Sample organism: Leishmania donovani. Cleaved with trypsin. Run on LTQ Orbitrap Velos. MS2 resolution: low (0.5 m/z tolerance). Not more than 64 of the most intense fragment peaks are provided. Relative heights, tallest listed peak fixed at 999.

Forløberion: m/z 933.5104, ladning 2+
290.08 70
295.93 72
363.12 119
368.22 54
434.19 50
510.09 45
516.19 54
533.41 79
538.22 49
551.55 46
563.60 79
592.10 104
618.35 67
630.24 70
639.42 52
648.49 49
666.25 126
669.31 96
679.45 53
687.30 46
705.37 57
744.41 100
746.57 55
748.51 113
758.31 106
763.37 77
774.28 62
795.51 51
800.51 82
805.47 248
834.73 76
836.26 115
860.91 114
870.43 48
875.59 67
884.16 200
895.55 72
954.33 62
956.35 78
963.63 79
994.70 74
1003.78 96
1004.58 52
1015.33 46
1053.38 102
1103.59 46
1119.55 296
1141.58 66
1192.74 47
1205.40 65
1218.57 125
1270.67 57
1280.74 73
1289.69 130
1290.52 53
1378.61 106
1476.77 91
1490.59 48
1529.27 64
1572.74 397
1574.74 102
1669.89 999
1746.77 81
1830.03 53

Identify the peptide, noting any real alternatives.
VPPPVSAVDTGVETQTLR
Reliability: near certain
Could also be: none found

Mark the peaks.
618.35,y5
1218.57,y11
1289.69,y12
1572.74,y15
1669.89,y16
884.16,y17^2
648.49,b7
963.63,b10
630.24,b7-18
363.12,a4
1119.55,y10 or b12
1290.52,y12+i

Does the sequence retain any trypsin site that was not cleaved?
There are none.